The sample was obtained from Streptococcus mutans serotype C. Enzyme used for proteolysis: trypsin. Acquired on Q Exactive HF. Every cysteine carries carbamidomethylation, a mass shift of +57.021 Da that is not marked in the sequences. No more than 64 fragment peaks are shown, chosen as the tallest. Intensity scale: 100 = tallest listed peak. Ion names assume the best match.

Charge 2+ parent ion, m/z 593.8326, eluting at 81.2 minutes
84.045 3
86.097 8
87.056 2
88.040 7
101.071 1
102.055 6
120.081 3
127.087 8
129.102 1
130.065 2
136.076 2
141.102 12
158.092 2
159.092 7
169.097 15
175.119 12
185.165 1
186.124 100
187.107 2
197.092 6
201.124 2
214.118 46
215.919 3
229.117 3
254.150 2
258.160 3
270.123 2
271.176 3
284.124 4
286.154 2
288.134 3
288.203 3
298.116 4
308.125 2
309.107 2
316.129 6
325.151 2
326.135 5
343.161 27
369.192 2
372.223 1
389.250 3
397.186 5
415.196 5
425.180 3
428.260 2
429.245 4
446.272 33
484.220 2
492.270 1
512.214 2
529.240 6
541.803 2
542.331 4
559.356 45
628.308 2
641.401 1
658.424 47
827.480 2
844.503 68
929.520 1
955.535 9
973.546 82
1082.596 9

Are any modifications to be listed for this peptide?
Modifications to report: none.

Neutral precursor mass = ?
By the relation M = (m/z − 1.00728) × 2, M is 1185.651 Da.

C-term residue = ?
R = arginine.

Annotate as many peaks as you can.
- y1 +R, 175.119
- y2 +L, 288.203
- y3 +T, 389.250
- y4 +G, 446.272
- y5 +I, 559.356
- y6 +V, 658.424
- y7 +W, 844.503
- y8 +E, 973.546
- b2 +NV, 214.118
- b3 +E, 343.161
- b4 +W, 529.240
- b5 +V, 628.308
- y1-NH3, 158.092
- y2-NH3, 271.176
- y3-NH3, 372.223
- y4-H2O, 428.260
- y4-NH3, 429.245
- y5-NH3, 542.331
- y6-NH3, 641.401
- y7-NH3, 827.480
- y8-H2O, 955.535
- b2-NH3, 197.092
- b3-H2O, 325.151
- b3-NH3, 326.135
- b4-NH3, 512.214
- a1, 87.056
- a2, 186.124
- int(VE-CO), 201.124
- int(VE), 229.117
- int(WV-CO), 258.160
- int(WV), 286.154
- int(EW-CO), 288.134
- int(EW-H2O), 298.116
- int(EW), 316.129
- int(VEW-H2O), 397.186
- int(VEW), 415.196
- Imm-E-H2O, 84.045
- Imm-L/I, 86.097
- Imm-E, 102.055
- Imm-W, 159.092

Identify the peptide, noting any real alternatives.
{"NVEWVIGTLR": "almost certain"}

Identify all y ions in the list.
y1, y2, y3, y4, y5, y6, y7 and y8.

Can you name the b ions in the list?
b2, b3, b4 and b5.

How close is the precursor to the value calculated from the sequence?
A theoretical m/z of 593.8326 puts the error at 0.0 ppm.

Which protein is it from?
NAD(P)H-dependent oxidoreductase (IGS65_002795, A0AAX1K3Y3), residues 302 to 311.